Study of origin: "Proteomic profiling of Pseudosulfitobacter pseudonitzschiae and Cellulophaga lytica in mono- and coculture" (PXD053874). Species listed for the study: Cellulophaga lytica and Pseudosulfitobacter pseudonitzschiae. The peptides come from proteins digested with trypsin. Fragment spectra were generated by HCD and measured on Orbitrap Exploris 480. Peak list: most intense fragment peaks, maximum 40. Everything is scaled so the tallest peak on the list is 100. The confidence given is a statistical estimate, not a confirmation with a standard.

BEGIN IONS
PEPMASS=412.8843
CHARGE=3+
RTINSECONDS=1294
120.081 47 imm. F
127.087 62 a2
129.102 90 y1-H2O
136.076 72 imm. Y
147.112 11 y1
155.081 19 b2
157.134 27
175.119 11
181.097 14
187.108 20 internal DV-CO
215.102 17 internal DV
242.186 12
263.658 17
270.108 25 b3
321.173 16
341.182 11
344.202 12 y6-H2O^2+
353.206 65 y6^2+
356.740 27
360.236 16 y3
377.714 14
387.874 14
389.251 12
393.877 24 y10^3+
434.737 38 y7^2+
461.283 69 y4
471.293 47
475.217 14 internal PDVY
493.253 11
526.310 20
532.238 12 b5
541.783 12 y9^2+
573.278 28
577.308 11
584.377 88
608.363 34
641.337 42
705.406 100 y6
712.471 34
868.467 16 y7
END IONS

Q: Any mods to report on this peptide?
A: No modification to report.

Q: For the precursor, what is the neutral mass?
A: 1235.631 Da [(m/z − 1.00728) × 3].

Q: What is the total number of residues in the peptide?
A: 11 amino acid residues.

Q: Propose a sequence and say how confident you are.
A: GPDVYPFTGRK
Confidence: almost certain
Competing matches: none close